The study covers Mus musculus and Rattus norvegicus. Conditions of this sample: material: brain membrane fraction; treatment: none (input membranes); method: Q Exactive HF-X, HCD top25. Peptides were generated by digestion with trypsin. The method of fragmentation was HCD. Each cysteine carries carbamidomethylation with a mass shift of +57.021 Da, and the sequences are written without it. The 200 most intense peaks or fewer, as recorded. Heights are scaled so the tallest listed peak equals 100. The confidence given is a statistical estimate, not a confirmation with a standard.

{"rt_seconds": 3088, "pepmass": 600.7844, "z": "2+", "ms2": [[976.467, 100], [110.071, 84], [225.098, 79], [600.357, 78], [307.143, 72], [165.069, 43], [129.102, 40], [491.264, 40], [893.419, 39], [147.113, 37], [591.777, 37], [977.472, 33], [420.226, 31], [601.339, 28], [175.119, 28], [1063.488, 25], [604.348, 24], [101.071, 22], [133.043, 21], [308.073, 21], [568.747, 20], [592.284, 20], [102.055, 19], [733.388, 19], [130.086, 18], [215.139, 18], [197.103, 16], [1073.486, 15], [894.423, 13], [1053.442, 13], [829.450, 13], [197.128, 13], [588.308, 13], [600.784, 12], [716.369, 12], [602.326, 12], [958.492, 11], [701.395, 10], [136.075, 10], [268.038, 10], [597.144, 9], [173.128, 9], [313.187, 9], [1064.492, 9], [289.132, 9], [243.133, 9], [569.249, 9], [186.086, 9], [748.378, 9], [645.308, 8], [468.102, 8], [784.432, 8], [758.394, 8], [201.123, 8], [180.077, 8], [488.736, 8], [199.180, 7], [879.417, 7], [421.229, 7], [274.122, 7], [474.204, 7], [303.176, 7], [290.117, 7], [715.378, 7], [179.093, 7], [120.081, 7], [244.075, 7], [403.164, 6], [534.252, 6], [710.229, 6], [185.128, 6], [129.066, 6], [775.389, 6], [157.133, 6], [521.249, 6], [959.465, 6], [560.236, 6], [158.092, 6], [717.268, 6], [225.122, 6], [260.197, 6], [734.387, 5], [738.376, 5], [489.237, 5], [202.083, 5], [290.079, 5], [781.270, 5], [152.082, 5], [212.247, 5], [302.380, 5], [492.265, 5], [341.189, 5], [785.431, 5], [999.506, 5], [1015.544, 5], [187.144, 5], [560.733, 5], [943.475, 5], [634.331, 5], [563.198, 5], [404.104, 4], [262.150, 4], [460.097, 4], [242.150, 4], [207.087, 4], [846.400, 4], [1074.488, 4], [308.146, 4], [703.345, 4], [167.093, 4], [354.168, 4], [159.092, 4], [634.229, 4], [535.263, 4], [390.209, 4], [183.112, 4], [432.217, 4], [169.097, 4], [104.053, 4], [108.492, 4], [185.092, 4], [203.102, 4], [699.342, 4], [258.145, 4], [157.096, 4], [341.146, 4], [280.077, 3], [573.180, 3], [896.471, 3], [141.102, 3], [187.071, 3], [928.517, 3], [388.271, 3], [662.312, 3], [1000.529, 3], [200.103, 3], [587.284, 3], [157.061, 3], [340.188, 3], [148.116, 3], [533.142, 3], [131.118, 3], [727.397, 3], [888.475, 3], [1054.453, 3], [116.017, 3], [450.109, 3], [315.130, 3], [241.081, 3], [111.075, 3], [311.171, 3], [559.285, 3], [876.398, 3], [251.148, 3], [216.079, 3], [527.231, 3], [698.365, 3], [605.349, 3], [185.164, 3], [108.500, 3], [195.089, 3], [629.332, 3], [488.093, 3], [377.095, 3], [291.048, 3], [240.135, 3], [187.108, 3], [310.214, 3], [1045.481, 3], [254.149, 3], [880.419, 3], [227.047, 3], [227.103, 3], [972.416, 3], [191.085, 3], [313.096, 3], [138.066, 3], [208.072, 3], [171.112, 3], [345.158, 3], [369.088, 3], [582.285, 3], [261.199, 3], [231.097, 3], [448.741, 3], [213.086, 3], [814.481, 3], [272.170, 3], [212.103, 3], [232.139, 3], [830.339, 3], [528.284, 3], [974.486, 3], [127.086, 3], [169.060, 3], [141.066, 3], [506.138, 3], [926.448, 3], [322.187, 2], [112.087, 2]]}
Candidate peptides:
* HSPMNLMGTGR, 99%
Modifications: none
Molecular formula: C48H81N17O15S2
Error: +0.2 ppm
Share of listed intensity explained: 28%
Residues whose order the peaks leave open: G8-T9
Peak labels:
* 104.053 = immonium M
* 110.071 = immonium H
* 111.075 = immonium H 13C
* 112.087 = immonium R-NH3
* 158.092 = y(1)-NH3
* 175.119 = y(1)
* 197.103 = a(2)
* 207.087 = b(2)-H2O
* 225.098 = b(2)
* 232.139 = y(2)
* 290.117 = int MGT
* 390.209 = y(4)
* 488.736 = y(9)^2
* 489.237 = y(9)^2 13C
* 521.249 = y(5)
* 591.777 = prec-H2O^2
* 592.284 = prec-H2O^2 13C
* 600.784 = prec^2
* 634.331 = y(6)
* 662.312 = b(6)-H2O
* 748.378 = y(7)
* 879.417 = y(8)
* 880.419 = y(8) 13C
* 976.467 = y(9)
* 977.472 = y(9) 13C
* 1045.481 = y(10)-H2O
* 1063.488 = y(10)
* 1064.492 = y(10) 13C
Likely co-fragmented peptide: M(ox)CCELALCK/2 at m/z 600.75, with y(1) 147.113, y(2) 307.143, b(2) 308.073, y(3) 420.226, b(3) 468.102, y(4) 491.264, b(4) 597.144, y(5) 604.348, b(5) 710.229, y(6) 733.388, b(6) 781.270, y(7) 893.419, y(8) 1053.442